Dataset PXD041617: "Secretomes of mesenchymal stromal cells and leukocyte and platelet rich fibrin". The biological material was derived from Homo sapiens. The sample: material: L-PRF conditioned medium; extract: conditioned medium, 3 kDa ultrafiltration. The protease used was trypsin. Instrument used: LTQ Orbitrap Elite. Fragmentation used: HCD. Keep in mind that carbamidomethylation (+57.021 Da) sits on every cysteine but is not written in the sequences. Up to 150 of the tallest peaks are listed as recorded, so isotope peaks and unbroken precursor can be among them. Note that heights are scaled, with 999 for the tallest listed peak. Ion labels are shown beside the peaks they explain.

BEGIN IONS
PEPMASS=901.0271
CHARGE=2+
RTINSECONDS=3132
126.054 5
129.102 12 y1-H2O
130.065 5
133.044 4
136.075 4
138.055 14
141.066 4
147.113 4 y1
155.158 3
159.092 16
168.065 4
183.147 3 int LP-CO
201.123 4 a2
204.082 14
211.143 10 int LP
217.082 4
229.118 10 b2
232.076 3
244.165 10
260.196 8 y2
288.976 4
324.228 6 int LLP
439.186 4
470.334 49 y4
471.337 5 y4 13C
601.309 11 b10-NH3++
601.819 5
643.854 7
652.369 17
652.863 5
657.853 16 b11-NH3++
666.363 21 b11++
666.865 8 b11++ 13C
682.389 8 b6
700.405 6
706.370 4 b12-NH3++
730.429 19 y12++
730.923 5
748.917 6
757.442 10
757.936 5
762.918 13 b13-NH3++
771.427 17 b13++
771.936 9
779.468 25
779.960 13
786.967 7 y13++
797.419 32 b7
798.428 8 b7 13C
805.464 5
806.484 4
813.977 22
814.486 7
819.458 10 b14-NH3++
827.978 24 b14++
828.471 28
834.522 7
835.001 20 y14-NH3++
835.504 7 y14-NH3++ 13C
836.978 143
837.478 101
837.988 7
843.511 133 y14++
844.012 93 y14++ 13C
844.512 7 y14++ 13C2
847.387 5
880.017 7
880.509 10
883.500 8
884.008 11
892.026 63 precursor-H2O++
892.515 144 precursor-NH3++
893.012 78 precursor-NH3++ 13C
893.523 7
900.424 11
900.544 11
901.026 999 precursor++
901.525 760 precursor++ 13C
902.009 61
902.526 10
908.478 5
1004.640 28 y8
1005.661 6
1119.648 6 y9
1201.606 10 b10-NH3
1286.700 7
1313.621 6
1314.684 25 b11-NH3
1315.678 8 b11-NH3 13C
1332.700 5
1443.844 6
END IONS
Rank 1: DLLPSRDRQHLPLIK [almost certain]
Matched intensity: 79%; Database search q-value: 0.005; Organism: Homo sapiens